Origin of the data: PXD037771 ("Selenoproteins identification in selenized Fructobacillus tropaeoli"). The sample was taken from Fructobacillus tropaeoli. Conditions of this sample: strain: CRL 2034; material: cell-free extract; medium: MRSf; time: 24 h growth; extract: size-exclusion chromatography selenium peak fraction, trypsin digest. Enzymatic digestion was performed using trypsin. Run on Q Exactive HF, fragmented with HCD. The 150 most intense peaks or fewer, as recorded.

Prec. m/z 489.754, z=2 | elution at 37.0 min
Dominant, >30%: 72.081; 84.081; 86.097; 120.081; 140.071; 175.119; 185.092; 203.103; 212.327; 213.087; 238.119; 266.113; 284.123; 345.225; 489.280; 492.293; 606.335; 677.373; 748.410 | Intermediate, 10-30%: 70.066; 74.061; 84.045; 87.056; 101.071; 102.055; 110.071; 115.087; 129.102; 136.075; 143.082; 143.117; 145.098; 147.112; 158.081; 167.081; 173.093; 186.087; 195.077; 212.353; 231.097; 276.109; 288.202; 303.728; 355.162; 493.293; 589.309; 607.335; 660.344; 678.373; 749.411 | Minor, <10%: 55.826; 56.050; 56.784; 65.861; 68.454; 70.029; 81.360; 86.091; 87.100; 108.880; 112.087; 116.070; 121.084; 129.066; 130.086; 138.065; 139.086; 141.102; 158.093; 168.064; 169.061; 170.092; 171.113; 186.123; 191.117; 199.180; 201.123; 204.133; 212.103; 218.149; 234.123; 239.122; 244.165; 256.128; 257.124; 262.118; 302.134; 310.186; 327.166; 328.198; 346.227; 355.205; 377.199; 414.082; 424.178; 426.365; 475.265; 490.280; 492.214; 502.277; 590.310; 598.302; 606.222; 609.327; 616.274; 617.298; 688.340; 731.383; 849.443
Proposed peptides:
#1 ETAANFGIR [99%]
Mods: none; Cleavages seen: 7 of 8; Protein match: Thioredoxin (FTRO_0012760, A0A3F3HC46); Taxon: Fructobacillus tropaeoli; Order not shown by the fragments: E1-T2
Peak labels: 74.061 (immonium T), 84.045 (immonium E-18), 86.097 (immonium L/I), 87.056 (immonium N), 87.100 (immonium L/I isotope), 102.055 (a1), 112.087 (immonium R-17), 115.087 (int. AA-28), 120.081 (immonium F), 121.084 (immonium F isotope), 143.082 (int. AA), 143.117 (int. GI-28), 145.098 (int. TA-28), 158.093 (y1-17), 171.113 (int. GI), 173.093 (int. TA), 175.119 (y1), 186.087 (int. AN), 203.103 (a2), 213.087 (b2-18), 231.097 (b2), 234.123 (int. NF-28), 257.124 (int. AAN), 262.118 (int. NF), 284.123 (b3-18), 288.202 (y2), 302.134 (b3), 328.198 (y3-17), 345.225 (y3), 346.227 (y3 isotope), 355.162 (b4-18), 475.265 (y4-17), 492.293 (y4), 493.293 (y4 isotope), 589.309 (y5-17), 590.310 (y5-17 isotope), 606.335 (y5), 607.335 (y5 isotope), 616.274 (b6-18), 660.344 (y6-17), 677.373 (y6), 678.373 (y6 isotope), 731.383 (y7-17), 748.410 (y7), 749.411 (y7 isotope)